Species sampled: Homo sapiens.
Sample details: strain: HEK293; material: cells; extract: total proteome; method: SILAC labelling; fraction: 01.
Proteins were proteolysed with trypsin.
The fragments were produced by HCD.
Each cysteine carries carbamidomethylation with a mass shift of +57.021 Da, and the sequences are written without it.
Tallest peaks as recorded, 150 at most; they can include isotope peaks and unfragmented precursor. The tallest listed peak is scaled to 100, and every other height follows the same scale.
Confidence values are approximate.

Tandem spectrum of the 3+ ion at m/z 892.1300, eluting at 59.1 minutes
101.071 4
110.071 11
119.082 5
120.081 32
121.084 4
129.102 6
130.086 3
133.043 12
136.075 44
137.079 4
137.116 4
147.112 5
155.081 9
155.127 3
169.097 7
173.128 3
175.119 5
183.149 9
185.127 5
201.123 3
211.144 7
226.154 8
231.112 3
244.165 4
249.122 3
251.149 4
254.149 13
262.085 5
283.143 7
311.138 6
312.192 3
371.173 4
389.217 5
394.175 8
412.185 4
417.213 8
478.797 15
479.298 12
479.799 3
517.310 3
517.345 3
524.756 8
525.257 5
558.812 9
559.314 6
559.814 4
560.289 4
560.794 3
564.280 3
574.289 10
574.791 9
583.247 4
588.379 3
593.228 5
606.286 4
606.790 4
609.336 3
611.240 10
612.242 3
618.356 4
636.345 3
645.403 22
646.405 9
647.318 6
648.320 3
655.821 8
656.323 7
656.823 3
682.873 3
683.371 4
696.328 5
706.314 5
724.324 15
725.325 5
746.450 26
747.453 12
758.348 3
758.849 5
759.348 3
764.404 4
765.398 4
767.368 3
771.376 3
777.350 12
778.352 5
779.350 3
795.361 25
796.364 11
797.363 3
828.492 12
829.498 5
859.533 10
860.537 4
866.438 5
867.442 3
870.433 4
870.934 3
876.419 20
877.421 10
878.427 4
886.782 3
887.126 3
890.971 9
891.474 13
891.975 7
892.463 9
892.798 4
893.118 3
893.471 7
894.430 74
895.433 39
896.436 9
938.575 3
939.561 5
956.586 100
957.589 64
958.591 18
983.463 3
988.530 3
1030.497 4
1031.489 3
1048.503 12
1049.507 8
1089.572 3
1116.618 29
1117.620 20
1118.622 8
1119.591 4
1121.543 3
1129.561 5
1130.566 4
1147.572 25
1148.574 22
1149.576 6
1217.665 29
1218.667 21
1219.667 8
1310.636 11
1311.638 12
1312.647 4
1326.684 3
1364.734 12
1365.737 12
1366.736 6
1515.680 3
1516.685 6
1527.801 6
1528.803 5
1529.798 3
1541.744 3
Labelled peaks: 110.07 (imm(H)), 120.08 (imm(F)), 121.08 (imm(F) M+1), 129.10 (y1-18), 130.09 (y1-17), 133.04 (imm(C(cam))), 136.08 (imm(Y)), 137.08 (imm(Y) M+1), 147.11 (y1), 155.08 (internal-PG), 183.15 (internal-PL-28), 185.13 (internal-LA), 211.14 (internal-PL), 231.11 (internal-FT-18), 249.12 (internal-FT), 251.15 (internal-HL), 254.15 (internal-VPG), 262.09 (internal-TC), 283.14 (internal-YF-28), 311.14 (internal-YF), 312.19 (internal-PLT), 371.17 (internal-CPL), 394.18 (internal-YFT-18), 412.19 (internal-YFT), 417.21 (internal-PGVY), 478.80 (y9^2), 479.30 (y9^2 M+1), 479.80 (y9^2 M+2), 517.35 (y4), 524.76 (b11^2), 525.26 (b11^2 M+1), 558.81 (y10^2), 559.31 (y10^2 M+1), 559.81 (y10^2 M+2), 564.28 (internal-PGVYF), 574.29 (b12^2), 574.79 (b12^2 M+1), 583.25 (a6), 588.38 (y5), 593.23 (b6-18), 609.34 (y11^2), 611.24 (b6), 612.24 (b6 M+1), 645.40 (y6), 646.41 (y6 M+1), 655.82 (b13^2), 656.32 (b13^2 M+1), 656.82 (b13^2 M+2), 682.87 (y12^2), 683.37 (y12^2 M+1), 696.33 (a7), 706.31 (b7-18), 724.32 (b7), 725.33 (b7 M+1), 746.45 (y7), 747.45 (y7 M+1), 764.40 (y13^2), 767.37 (a8), 777.35 (b8-18), 778.35 (b8-18 M+1), 779.35 (b8-18 M+2), 795.36 (b8), 796.36 (b8 M+1), 797.36 (b8 M+2), 859.53 (y8), 860.54 (y8 M+1), 866.44 (a9), 867.44 (a9 M+1), 876.42 (b9-18), 877.42 (b9-18 M+1), 878.43 (b9-18 M+2), 894.43 (b9), 895.43 (b9 M+1), 896.44 (b9 M+2), 938.58 (y9-18), 939.56 (y9-17), 956.59 (y9), 957.59 (y9 M+1), 958.59 (y9 M+2), 1030.50 (b11-18), 1048.50 (b11), 1049.51 (b11 M+1), 1116.62 (y10), 1117.62 (y10 M+1), 1118.62 (y10 M+2), 1129.56 (b12-18), 1130.57 (b12-18 M+1), 1147.57 (b12), 1148.57 (b12 M+1), 1149.58 (b12 M+2), 1217.67 (y11), 1218.67 (y11 M+1), 1219.67 (y11 M+2), 1310.64 (b13), 1311.64 (b13 M+1), 1312.65 (b13 M+2), 1364.73 (y12), 1365.74 (y12 M+1), 1366.74 (y12 M+2), 1527.80 (y13), 1528.80 (y13 M+1), 1529.80 (y13 M+2)
Match: EEGSAHLAVPGVYFTCPLTGATLRK
Match probability: 90%
Competing matches: none in contention
Modifications: only the fixed ones; Theoretical neutral mass: 2673.3585 Da; Precursor mass error: +3.6 ppm; Share of listed intensity explained: 84%; Backbone bonds with an ion: 16 of 24; Protein match: UBX domain-containing protein 6 (UBXN6, Q9BZV1); Position in protein: 110-134; Organism: Homo sapiens; Precursor neutral mass: 2673.368 Da; Residues the ladder does not order: E1-H6, P10-G11, T22-R24